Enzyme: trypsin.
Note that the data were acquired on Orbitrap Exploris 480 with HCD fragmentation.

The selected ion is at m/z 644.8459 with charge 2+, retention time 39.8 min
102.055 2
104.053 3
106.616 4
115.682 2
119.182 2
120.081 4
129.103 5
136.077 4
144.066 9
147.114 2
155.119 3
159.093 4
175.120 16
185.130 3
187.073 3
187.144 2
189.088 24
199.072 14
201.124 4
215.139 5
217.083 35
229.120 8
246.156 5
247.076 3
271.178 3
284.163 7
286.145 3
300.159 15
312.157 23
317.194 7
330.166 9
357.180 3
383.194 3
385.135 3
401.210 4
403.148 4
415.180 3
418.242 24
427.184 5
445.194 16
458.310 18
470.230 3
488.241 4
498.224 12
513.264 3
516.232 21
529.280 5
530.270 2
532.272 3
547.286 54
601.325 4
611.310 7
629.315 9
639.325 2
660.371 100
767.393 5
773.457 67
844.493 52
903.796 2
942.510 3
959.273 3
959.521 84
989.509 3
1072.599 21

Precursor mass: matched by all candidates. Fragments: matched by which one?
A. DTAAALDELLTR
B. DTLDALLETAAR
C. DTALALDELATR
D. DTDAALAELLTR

B, which is DTLDALLETAAR. Match counts for b and y ions: 3 for A, 15 for B, 4 for C and 4 for D.

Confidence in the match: very strong, 99%
Explained peaks:
102.055 immonium E
175.120 y1
185.130 internal-AL
187.073 internal-DA
187.144 internal-TL-CO
189.088 a2
199.072 b2-H2O
201.124 internal-LD-CO
215.139 internal-TL
217.083 b2
229.120 internal-LD
246.156 y2
300.159 internal-LDA
312.157 b3-H2O
317.194 y3
330.166 b3
401.210 y4-NH3
418.242 y4
427.184 b4-H2O
445.194 b4
488.241 a5
498.224 b5-H2O
516.232 b5
529.280 y5-H2O
547.286 y5
601.325 a6
611.310 b6-H2O
629.315 b6
660.371 y6
773.457 y7
844.493 y8
959.521 y9
1072.599 y10